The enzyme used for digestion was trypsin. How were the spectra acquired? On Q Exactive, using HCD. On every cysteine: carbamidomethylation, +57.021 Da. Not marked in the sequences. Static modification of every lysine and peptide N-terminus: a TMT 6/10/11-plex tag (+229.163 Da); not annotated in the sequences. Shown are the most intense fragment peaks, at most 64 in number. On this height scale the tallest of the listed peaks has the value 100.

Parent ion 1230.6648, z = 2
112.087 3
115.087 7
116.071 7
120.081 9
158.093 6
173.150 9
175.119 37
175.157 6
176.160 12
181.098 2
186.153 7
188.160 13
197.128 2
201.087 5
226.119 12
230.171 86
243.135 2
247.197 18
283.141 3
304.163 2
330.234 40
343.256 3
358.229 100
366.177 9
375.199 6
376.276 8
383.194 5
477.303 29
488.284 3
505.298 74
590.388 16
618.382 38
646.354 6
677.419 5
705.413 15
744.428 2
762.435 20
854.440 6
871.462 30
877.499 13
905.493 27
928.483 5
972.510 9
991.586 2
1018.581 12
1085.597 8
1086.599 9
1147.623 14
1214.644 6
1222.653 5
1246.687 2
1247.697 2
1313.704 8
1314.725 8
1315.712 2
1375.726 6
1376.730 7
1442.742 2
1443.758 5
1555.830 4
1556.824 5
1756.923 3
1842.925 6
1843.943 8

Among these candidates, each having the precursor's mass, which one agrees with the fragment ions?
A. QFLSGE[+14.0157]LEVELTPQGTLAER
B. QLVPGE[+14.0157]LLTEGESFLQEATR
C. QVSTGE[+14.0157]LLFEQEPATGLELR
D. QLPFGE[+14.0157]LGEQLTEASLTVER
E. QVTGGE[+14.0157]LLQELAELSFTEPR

Option A: QFLSGE[+14.0157]LEVELTPQGTLAER. Match counts for b and y ions: 23 for A, 2 for B, 2 for C, 9 for D and 2 for E.

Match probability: 0.90
Marked peaks:
R-NH3 immonium 112.087
F immonium 120.081
y1-NH3 158.093
y1 175.119
internal GE[+14.0157] 201.087
internal PQ 226.119
cleaved tag 230.171
internal LE 243.135
internal PQG 283.141
y2 304.163
a1 330.234
b1 358.229
y3 375.199
a2 477.303
y4 488.284
b2 505.298
a3 590.388
b3 618.382
y6 646.354
a4 677.419
b4 705.413
b5-H2O 744.428
b5 762.435
y8-NH3 854.440
y8 871.462
a6 877.499
b6 905.493
y9 972.510
b7 1018.581
y10 1085.597
y10+i 1086.599
b8 1147.623
y11 1214.644
b9 1246.687
b9+i 1247.697
y12 1313.704
b10 1375.726
b10+i 1376.730
y13 1442.742
y14 1555.830
y14+i 1556.824
y17 1842.925
y17+i 1843.943